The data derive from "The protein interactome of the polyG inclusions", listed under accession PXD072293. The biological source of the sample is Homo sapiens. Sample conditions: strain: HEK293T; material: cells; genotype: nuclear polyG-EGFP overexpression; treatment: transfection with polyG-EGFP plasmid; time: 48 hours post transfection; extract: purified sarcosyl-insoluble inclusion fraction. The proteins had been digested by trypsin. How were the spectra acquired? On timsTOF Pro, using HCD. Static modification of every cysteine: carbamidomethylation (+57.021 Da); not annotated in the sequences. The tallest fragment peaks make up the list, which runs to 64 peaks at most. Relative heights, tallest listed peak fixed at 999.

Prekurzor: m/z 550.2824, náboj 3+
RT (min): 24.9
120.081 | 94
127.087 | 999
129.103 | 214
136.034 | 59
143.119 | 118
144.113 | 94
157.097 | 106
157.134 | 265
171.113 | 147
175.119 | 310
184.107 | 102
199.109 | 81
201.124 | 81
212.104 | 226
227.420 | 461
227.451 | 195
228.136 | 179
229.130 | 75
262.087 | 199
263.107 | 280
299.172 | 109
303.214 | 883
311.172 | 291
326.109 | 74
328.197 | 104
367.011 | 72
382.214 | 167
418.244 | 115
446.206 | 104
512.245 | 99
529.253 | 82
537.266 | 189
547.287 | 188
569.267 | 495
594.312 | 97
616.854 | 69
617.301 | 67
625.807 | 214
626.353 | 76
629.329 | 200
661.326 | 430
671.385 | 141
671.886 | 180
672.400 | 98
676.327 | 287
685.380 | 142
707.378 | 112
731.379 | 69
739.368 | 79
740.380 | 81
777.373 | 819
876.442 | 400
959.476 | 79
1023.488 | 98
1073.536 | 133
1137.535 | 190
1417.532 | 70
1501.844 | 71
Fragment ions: 303.214 -> y2, 777.373 -> y6, 569.267 -> y9++, 661.326 -> y11++, 876.442 -> y7, 175.119 -> y1, 311.172 -> b3-NH3, 676.327 -> y5, 212.104 -> b2-NH3, 129.103 -> GV-CO internal, 625.807 -> y10++, 629.329 -> y11-CH4SO++, 262.087 -> NM(ox) internal, 1137.535 -> y9, 537.266 -> y9-CH4SO++, 547.287 -> y4, 228.136 -> IN internal, 382.214 -> b4-NH3, 171.113 -> VA internal, 143.119 -> VA-CO internal, 418.244 -> y3, 299.172 -> AIN internal, 157.097 -> GV internal, 446.206 -> AINM(ox) internal, 328.197 -> b3, 512.245 -> y8++, 1023.488 -> y8, 144.113 -> a1, 201.124 -> VT internal, 739.368 -> y13++, 959.476 -> y8-CH4SO, 626.353 -> b6, 229.130 -> b2, 617.301 -> y10-NH3++
Possible peptides: {"K(carb)GVAINM(ox)VTEEDKR": "fair", "(carb)-KGVAINM(ox)VTEEDKR": "speculative"}